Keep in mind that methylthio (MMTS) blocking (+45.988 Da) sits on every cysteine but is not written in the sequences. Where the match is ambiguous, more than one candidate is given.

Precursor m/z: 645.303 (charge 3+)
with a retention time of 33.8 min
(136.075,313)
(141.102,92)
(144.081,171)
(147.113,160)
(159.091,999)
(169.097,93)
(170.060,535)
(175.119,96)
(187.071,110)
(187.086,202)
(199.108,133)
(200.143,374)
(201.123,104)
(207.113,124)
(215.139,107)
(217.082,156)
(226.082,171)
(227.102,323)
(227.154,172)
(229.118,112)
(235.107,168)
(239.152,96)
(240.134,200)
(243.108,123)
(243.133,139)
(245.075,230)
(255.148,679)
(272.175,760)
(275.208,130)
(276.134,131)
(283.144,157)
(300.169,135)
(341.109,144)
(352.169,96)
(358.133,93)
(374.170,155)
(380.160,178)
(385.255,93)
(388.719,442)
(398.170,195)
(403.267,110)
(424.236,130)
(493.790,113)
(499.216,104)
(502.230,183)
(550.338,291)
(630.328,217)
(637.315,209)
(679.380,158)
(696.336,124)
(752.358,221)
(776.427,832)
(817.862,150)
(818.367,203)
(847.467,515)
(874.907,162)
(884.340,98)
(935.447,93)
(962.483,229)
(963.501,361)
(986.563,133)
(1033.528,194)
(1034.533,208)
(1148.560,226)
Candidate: WLDENQDADAPEFQKK
Certainty: 99%
Chemical formula: C85H124N22O30
Backbone bonds with an ion: 11 of 15
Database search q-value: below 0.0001
Species: Diaphorina citri
Neutral mass: 1932.887 Da
Explained peaks:
mz,ion
147.11,y1
159.09,imm. W
272.18,a2
275.21,y2
300.17,b2
358.13,internal NQD
374.17,internal PEF
385.26,y3-H2O
388.72,y6++
403.27,y3
424.24,y7++
502.23,internal PEFQ
550.34,y4
630.33,internal PEFQK
679.38,y5
776.43,y6
817.86,y14++
818.37,y14++ 13C
847.47,y7
884.34,b7-NH3
962.48,y8
1033.53,y9
1034.53,y9 13C
1148.56,y10

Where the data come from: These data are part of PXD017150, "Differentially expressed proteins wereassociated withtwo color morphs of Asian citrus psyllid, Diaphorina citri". The sample was obtained from Diaphorina citri. Whole psyllids cryoground, TCA/acetone precipitation, urea/TEAB resuspension, DTT reduction, MMTS alkylation, trypsin digestion, MCX SPE cleanup; LC-MS/MS on a Q Exactive. Protein digestion was performed with trypsin. Acquisition instrument: Q Exactive.